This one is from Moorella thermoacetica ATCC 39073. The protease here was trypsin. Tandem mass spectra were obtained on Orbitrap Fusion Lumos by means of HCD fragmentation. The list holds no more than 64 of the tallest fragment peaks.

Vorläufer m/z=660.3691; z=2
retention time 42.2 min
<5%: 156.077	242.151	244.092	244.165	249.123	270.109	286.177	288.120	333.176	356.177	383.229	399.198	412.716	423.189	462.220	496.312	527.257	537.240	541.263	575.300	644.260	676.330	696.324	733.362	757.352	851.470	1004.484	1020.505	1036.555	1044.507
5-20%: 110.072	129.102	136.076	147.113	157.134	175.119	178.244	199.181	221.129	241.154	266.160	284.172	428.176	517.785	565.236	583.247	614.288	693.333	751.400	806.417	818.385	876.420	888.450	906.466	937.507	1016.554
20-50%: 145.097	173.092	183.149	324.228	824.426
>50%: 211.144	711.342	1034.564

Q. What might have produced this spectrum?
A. TAIPLLPSQDHK
Confidence in the match: secure, 99%

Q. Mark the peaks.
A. imm H at 110.07, y1-18 at 129.10, a2 at 145.10, y1 at 147.11, b2 at 173.09, internal-IP-28 at 183.15, internal-IP at 211.14, internal-QD at 244.09, y2-18 at 266.16, y2 at 284.17, b3 at 286.18, internal-IPL at 324.23, y6^2 at 356.18, b4 at 383.23, y3 at 399.20, y7^2 at 412.72, internal-PSQD at 428.18, b5 at 496.31, y9^2 at 517.79, y4 at 527.26, internal-PSQDH at 565.24, y5 at 614.29, y6-18 at 693.33, y6 at 711.34, y7-18 at 806.42, y7 at 824.43, y8 at 937.51, y9-18 at 1016.55, y9 at 1034.56

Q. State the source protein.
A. Phosphoribosylamine--glycine ligase (purD, Q2RGV0), residues 202 to 213 (not unique: other genes encoding it, 1).

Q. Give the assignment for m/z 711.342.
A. That's y6 at m/z 711.342, in other words the last 6 residues (PSQDHK), charge 1+.

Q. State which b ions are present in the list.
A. b2, b3, b4 and b5.

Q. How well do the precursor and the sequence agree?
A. Taking 660.3695 as the calculated m/z, the error equals -0.6 ppm.